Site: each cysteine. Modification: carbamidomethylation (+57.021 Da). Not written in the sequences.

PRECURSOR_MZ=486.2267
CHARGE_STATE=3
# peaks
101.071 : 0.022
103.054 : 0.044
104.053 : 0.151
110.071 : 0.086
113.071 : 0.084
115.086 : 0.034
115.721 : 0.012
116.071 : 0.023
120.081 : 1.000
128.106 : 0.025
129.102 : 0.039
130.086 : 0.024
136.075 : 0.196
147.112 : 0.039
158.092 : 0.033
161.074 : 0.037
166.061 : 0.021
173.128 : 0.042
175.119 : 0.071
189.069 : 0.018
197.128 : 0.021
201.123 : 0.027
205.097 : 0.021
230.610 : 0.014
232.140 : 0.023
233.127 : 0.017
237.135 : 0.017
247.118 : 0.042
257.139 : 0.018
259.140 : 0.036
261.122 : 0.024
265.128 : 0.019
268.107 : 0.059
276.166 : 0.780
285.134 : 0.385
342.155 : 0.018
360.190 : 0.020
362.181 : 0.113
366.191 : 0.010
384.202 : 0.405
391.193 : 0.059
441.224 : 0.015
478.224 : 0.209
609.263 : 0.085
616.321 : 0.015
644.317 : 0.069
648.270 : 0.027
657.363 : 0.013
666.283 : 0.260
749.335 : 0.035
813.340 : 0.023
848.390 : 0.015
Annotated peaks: 104.053 [M immonium], 110.071 [H immonium], 120.081 [F immonium], 136.075 [Y immonium], 158.092 [y1-NH3], 161.074 [int(GM-CO)], 175.119 [y1], 189.069 [int(GM)], 197.128 [int(VP)], 205.097 [int(FG)], 230.610 [y4-H2O 2+], 233.127 [int(PY-CO)], 237.135 [int(HV)], 257.139 [a2], 261.122 [int(PY)], 285.134 [b2], 360.190 [int(VPY)], 366.191 [b3-H2O], 384.202 [b3], 478.224 [y4], 609.263 [y5], 616.321 [a5], 644.317 [b5], 648.270 [y6-H2O], 666.283 [y6]
First choice: FHVPYFGMTDSR
Confidence: high, 99%
Lower-ranked matches: nothing close
PTMs: none; Calculated mass: 1455.6605 Da; Intensity explained: 66%; Backbone bonds with an ion: 7 of 11; Observed mass: 1455.658 Da

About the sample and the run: Sample origin: Saccharomycopsis capsularis. Sample details: strain: NRRL Y-17639; genotype: tRNA-Leu(CAG) deletion; material: cells; treatment: sporulation condition; medium: YM agar; time: 24 days at 25 °C. The digestion used trypsin. The measurements were made on Q Exactive. Peaks come from MaxQuant's processed lists, in which most multiply charged fragments are given as 1+.